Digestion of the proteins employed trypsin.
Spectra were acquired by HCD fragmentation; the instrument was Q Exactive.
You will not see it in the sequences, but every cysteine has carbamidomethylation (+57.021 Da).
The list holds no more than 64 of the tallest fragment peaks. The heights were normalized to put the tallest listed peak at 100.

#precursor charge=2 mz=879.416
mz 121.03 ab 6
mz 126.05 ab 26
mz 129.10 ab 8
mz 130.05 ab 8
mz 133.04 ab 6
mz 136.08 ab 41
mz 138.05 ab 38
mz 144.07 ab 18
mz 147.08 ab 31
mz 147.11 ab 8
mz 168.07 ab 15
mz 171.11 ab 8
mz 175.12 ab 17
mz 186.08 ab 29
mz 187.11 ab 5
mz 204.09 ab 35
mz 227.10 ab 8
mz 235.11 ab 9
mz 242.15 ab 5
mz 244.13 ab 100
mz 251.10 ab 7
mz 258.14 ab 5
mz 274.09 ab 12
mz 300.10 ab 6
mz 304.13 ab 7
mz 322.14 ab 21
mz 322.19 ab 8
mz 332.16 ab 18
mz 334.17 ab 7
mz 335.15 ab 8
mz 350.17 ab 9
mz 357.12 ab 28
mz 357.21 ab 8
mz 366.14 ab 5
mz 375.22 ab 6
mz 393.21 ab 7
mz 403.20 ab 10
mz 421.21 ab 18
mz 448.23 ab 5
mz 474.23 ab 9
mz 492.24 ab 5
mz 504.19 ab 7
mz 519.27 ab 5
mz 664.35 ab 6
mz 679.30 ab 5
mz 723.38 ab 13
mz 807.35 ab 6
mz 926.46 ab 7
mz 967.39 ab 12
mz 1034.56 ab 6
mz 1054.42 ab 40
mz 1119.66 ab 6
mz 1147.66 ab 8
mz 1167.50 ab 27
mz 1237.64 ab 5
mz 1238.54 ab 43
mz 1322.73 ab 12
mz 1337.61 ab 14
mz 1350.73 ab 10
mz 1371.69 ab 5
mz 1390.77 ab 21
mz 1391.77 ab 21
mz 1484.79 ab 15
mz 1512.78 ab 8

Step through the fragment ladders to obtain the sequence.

Since the precursor at m/z 879.416 has charge 2+, its neutral mass is 1756.817 Da.

y series, read from the C-terminus, beginning at water plus a proton (19.018):
y1 175.12: +156.10 = R
y2 335.15: +160.03 = C(+57.02)
y3 448.23: +113.08 = L/I
y4 519.27: +71.04 = A
y5 679.30: +160.03 = C(+57.02)
y6 807.35: +128.05 = Q
y7 967.39: +160.04 = C(+57.02)
y8 1054.42: +87.03 = S
y9 1167.50: +113.08 = L/I
y10 1238.54: +71.04 = A
y11 1337.61: +99.07 = V
Mass difference, last y ion to MH+: 420.21 = a gap of unknown composition

b series | from N-terminus | start H+ (1.007):
b2 187.11: +186.10 = perhaps S + V (order unknown)
b3 350.17: +163.06 = Y
b4 421.21: +71.04 = A

Together the steps give [186.10]YAVALSCQCALCR, with each open stretch written as its mass. Each L may be isoleucine.

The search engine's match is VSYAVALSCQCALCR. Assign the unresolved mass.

- VS: calculated 186.100, observed 186.10
Its calculated mass is 1756.806 Da, and the precursor gives 1756.817.

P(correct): 0.99
Identified fragments:
- immonium C(cam), 133.04
- immonium Y, 136.08
- y1, 175.12
- b2, 187.11
- internal-AVA, 242.15
- internal-SYA-18, 304.13
- internal-SYA, 322.14
- b3-18, 332.16
- internal-YAV, 334.17
- y2, 335.15
- b3, 350.17
- a4, 393.21
- b4-18, 403.20
- b4, 421.21
- y3, 448.23
- y4, 519.27
- y5, 679.30
- y6, 807.35
- y7, 967.39
- y8, 1054.42
- y9, 1167.50
- y10, 1238.54
- y11, 1337.61